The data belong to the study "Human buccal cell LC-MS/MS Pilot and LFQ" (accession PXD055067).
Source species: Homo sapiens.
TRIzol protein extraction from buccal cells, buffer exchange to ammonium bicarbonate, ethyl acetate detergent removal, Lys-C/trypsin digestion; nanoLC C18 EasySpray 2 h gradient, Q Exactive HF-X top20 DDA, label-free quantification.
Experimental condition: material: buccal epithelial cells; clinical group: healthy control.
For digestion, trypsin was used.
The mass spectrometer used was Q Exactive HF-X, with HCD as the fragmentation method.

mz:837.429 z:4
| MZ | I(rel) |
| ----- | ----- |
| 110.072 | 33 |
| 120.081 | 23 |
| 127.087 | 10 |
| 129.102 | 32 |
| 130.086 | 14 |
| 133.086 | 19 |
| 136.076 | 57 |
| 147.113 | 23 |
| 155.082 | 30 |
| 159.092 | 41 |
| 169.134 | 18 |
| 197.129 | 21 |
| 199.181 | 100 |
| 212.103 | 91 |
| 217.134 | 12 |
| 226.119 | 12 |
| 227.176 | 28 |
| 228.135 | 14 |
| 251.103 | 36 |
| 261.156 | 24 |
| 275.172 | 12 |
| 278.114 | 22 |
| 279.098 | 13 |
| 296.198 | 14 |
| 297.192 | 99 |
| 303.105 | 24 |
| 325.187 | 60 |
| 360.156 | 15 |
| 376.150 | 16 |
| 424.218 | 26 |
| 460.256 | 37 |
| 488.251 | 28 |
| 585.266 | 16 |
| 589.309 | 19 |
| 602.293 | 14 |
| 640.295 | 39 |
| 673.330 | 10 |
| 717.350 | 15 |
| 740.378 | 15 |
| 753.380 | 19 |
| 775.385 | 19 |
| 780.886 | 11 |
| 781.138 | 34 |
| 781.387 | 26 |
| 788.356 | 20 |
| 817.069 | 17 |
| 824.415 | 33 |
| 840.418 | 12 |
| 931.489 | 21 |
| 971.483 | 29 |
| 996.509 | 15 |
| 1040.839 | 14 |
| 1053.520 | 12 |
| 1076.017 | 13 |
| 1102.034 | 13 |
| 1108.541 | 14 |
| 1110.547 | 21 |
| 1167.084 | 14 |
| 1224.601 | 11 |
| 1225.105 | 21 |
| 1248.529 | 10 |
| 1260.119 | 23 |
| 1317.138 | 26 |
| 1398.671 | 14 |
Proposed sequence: IIPGGIYNADLNDEWVQRALHFAISEYNK
Match probability: 99%
Theoretical neutral mass: 3345.6782 Da
Share of listed intensity explained: 69%
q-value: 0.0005
Neutral mass: 3345.687 Da
Fragment annotation: 110.072 (imm(H)); 120.081 (imm(F)); 127.087 (internal PG-CO); 129.102 (y1-H2O); 130.086 (y1-NH3); 136.076 (imm(Y)); 147.113 (y1); 155.082 (internal PG); 159.092 (imm(W)); 199.181 (a2); 212.103 (internal PGG); 227.176 (b2); 228.135 (internal LN); 261.156 (y2); 278.114 (internal YN); 325.187 (internal IPGG); 424.218 (y3); 488.251 (internal PGGIY); 602.293 (internal PGGIYN); 640.295 (y5); 753.380 (y6); 780.886 (y27(4+)); 781.138 (y27(4+) 13C); 781.387 (y27(4+) 13C2); 824.415 (y7); 840.418 (y21(3+)); 931.489 (y15(2+)); 971.483 (y8); 996.509 (b10-H2O); 1040.839 (y27(3+)); 1053.520 (y17(2+)); 1102.034 (y18-NH3(2+)); 1108.541 (y9); 1110.547 (y18(2+)); 1167.084 (y19(2+)); 1224.601 (y20(2+)); 1225.105 (y20(2+) 13C); 1260.119 (y21(2+)); 1317.138 (y22(2+)); 1398.671 (y23(2+))